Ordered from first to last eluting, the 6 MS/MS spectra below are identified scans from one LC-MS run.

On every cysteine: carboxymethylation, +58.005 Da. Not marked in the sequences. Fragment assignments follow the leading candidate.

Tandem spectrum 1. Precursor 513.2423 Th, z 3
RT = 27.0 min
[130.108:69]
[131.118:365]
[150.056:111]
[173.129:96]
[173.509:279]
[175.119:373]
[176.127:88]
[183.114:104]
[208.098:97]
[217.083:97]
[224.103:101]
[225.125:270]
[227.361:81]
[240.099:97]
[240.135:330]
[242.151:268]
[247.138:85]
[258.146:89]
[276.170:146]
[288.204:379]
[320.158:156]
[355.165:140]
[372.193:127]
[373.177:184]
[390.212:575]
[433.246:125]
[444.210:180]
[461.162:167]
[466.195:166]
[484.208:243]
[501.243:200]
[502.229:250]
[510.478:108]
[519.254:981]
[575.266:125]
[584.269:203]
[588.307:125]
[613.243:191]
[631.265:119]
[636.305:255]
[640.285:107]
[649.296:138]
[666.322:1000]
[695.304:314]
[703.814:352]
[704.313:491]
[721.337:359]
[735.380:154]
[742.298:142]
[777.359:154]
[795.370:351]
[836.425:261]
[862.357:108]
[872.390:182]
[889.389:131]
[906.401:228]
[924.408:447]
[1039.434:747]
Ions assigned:
666.32,y5
519.25,y4
1039.43,y8
390.21,y3
704.31,y11-NH3(2+)
924.41,y7
175.12,y1
703.81,y11-H2O(2+)
795.37,y6
240.14,int(EK-H2O)
225.13,b2-NH3
242.15,b2
502.23,y4-NH3
906.40,y7-H2O
584.27,y9(2+)
501.24,y4-H2O
373.18,y3-NH3
872.39,b7
777.36,y6-H2O
276.17,y2
649.30,y5-NH3
372.19,y3-H2O
575.27,y9-H2O(2+)
640.29,y10-NH3(2+)
258.15,int(EK)
Top hit: LQEKDEEFENTR, near certain
From protein: MYH6_7 (MEDL_36678, A0A8S3SV11); Neutral mass: 1536.705 Da

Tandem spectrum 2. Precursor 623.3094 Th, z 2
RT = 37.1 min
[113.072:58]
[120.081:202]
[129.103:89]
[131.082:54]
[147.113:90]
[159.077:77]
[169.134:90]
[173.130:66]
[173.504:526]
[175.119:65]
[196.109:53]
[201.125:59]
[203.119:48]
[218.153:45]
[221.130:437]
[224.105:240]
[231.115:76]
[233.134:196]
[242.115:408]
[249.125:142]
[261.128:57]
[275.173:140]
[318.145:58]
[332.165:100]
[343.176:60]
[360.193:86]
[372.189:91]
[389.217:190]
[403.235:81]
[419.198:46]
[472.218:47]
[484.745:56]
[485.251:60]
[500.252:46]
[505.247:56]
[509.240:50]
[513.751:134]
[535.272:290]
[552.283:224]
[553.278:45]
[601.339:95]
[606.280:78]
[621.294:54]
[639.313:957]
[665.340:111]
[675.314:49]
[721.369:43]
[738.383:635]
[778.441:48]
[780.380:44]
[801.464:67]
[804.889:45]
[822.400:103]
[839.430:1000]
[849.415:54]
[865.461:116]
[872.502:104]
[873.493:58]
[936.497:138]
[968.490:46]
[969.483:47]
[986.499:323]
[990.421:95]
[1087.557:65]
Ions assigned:
839.43,y8
639.31,y6
738.38,y7
221.13,int(TF-CO)
242.12,b3-H2O
986.50,y9
535.27,y10-H2O(2+)
552.28,y5
120.08,imm(F)
389.22,y4
249.13,int(TF)
275.17,y3
822.40,y8-NH3
372.19,y4-NH3
147.11,y1
129.10,y1-H2O
159.08,b2
231.12,int(TF-H2O)
1087.56,y10
485.25,y9-H2O(2+) M+1
201.13,y2-NH3
484.75,y9-H2O(2+)
131.08,a2
969.48,y9-NH3
968.49,y9-H2O
218.15,y2
Top hit: ASTFTVSYNGAK, near certain
From protein: FLNA (MEDL_20938, A0A8S3RF35); Neutral mass: 1244.604 Da

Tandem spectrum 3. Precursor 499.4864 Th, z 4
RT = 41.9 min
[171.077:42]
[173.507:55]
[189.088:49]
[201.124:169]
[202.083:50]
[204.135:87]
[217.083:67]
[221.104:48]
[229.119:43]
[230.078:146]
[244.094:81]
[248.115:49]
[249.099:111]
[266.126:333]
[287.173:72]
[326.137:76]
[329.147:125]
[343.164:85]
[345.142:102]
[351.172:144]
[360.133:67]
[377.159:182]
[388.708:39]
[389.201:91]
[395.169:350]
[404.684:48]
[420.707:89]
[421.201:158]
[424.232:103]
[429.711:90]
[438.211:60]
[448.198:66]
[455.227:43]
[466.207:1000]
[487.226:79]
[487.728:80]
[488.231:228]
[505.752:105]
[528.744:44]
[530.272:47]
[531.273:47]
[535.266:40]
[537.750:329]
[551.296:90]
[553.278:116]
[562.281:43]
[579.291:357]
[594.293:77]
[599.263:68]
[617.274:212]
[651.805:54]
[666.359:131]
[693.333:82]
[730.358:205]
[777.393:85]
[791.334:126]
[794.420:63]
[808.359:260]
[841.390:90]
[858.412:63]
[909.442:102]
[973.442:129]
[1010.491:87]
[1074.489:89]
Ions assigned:
466.21,b4
579.29,b5
395.17,b3
266.13,b2
537.75,y9(2+)
808.36,b7
488.23,y4
617.27,y5
730.36,y6
377.16,b3-H2O
201.12,int(DL-CO)
421.20,y7-NH3(2+)
230.08,int(ND)
351.17,y3
666.36,y6-CH4SO
973.44,y8
791.33,b7-NH3
329.15,int(QEA)
553.28,y5-CH4SO
249.10,b2-NH3
505.75,y9-CH4SO(2+)
424.23,y4-CH4SO
345.14,int(TDQ)
909.44,y8-CH4SO
551.30,a5
429.71,y7(2+)
841.39,y7-NH3
1074.49,y9
420.71,y7-H2O(2+)
1010.49,y9-CH4SO
204.14,y2
343.16,int(LND)
693.33,b6
244.09,int(DQ)
487.73,y8(2+) M+1
487.23,y8(2+)
594.29,y10(2+)
287.17,y3-CH4SO
599.26,y5-H2O
217.08,int(TD)
448.20,b4-H2O
858.41,y7
794.42,y7-CH4SO
438.21,a4
651.81,y11(2+)
202.08,int(ND-CO)
248.12,b2-H2O
189.09,int(TD-CO)
404.68,b7(2+)
528.74,y9-H2O(2+)
229.12,int(DL)
455.23,y8-CH4SO(2+)
Top hit: HQEALNDLTDQLEHM(ox)GK, near certain
From protein: Paramyosin (MEDL_24660, A0A8S3RM96); Neutral mass: 1993.916 Da

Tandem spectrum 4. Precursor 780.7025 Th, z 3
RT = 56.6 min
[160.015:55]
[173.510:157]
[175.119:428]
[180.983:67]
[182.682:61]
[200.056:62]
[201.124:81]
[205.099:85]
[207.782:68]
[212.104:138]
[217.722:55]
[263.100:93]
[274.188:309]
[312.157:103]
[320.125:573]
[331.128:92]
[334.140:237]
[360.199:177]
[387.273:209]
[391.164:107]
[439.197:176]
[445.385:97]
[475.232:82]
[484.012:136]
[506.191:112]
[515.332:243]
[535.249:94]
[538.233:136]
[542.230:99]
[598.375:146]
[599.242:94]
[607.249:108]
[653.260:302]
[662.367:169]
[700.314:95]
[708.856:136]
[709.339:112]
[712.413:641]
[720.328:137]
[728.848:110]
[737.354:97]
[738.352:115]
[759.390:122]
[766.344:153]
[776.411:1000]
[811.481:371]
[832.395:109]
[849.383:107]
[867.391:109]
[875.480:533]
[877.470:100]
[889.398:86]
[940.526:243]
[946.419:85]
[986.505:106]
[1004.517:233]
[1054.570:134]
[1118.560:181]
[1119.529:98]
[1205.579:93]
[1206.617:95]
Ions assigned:
776.41,y6
712.41,y6-CH4SO
320.13,b3
875.48,y7
175.12,y1
811.48,y7-CH4SO
274.19,y2
653.26,b6
515.33,y4
940.53,y8-CH4SO
334.14,int(DFA)
1004.52,y8
387.27,y3
1118.56,y9
662.37,y5
766.34,b7
212.10,int(PN)
538.23,b5
708.86,y12(2+)
1054.57,y9-CH4SO
759.39,y6-NH3
738.35,a7
728.85,y13-NH3(2+)
867.39,b8
849.38,b8-H2O
391.16,int(GDFA)
986.51,y8-H2O
737.35,y13(2+)
331.13,int(SNE)
205.10,b2
Top hit: FGDFADITGPNSNEVNM(ox)QLVR, near certain
Neutral mass: 2339.086 Da

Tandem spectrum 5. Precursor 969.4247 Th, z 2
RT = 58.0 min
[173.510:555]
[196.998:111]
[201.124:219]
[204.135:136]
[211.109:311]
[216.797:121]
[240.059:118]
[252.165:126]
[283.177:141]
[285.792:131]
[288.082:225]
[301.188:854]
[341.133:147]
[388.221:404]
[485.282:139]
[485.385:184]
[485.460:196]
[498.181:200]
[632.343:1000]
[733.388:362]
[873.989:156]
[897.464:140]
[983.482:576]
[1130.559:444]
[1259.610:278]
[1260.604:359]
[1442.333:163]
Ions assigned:
632.34,y6
301.19,y3
983.48,y9
1130.56,y10
388.22,y4
733.39,y7
1260.60,y11 M+1
211.11,b2-H2O
1259.61,y11
288.08,int(DDG)
201.12,a2
498.18,b5-H2O
283.18,y3-H2O
204.14,y2
Top hit: EVDDGYEFSYTPFSPGK, near certain
From protein: FLNA (MEDL_20938, A0A8S3RF35); Neutral mass: 1936.835 Da

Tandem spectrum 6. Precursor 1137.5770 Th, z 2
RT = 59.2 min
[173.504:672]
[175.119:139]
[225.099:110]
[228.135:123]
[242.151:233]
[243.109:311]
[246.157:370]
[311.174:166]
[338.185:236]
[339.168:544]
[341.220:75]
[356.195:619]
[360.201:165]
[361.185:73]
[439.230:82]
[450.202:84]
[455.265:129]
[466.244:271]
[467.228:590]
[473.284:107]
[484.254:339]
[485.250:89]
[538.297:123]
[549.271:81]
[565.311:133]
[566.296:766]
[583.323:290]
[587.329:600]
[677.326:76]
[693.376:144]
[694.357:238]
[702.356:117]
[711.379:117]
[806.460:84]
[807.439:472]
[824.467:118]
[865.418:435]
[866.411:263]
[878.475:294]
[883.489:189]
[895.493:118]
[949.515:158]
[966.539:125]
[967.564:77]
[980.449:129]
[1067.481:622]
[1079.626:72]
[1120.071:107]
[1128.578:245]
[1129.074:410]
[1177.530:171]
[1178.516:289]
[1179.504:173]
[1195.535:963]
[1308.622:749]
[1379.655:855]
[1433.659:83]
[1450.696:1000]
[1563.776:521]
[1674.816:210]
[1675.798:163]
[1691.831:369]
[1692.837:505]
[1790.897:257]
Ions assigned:
1450.70,y13
1195.54,y10
1379.66,y12
566.30,b5-NH3
1308.62,y11
1067.48,y9
356.20,b3
587.33,y5
467.23,b4-NH3
339.17,b3-NH3
1563.78,y14
1692.84,y15 M+1
807.44,b7-NH3
865.42,y7
1129.07,p-NH3(2+)
246.16,y2
1691.83,y15
484.25,b4
243.11,b2
878.48,b8-NH3
583.32,b5
1178.52,y10-NH3
466.24,b4-H2O
1790.90,y16
1128.58,p-H2O(2+)
694.36,b6-NH3
338.19,b3-H2O
242.15,int(LQ)
1674.82,y15-NH3
1177.53,y10-H2O
360.20,y3
949.52,b9-NH3
693.38,b6-H2O
175.12,y1
565.31,b5-H2O
455.27,int(NLQV)
980.45,y8
966.54,b9
228.14,int(NL)
824.47,b7
895.49,b8
702.36,y6
711.38,b6
225.10,b2-H2O
473.28,y4
806.46,b7-H2O
1433.66,y13-NH3
341.22,int(LQV)
1079.63,b10
Top hit: QNLQVQLAAIQSDYDNLNAR, near certain
From protein: Paramyosin (MEDL_24660, A0A8S3RM96); Neutral mass: 2273.139 Da

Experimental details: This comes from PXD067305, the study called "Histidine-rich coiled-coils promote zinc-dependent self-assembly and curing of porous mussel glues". The sample comes from Mytilus edulis. The study examines a histidine-rich mussel foot protein (mefp-12) and its role in zinc-dependent assembly and curing of mussel adhesive plaques. Gel bands of mussel glue proteins were analysed by proteomics to identify proteins. Digest: trypsin. Spectra from Orbitrap Fusion.